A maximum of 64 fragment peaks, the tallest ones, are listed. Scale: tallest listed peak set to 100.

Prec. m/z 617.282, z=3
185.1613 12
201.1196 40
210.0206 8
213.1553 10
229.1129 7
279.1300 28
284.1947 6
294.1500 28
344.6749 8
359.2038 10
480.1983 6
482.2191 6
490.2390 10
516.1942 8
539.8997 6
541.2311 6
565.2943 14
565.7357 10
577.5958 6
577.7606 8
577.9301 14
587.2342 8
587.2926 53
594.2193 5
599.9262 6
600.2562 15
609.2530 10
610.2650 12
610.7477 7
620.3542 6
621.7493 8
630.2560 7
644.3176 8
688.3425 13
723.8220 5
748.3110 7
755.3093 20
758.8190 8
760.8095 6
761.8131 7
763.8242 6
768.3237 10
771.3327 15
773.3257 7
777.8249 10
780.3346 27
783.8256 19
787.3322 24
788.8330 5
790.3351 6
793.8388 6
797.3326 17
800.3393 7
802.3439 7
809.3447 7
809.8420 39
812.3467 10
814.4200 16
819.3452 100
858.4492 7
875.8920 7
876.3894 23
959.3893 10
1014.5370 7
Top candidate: VLAASETIMEAMPGYTK plus a calcium ion in place of two protons (+37.947 Da), site not determined (40%)
Precursor neutral mass: 1848.824 Da
Assignments: 819.3452 (y15++); 783.8256 (y14++); 565.2943 (y5+); 185.1613 (a2+); 609.2530 (b6+); 875.8920 (y16++); 748.3110 (y13++); 284.1947 (b3+)

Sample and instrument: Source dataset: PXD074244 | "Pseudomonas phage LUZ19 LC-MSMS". The analysed material came from Pseudomonas phage LUZ19. Peptides were produced with trypsin as the protease. Mass spectrometer: impact II.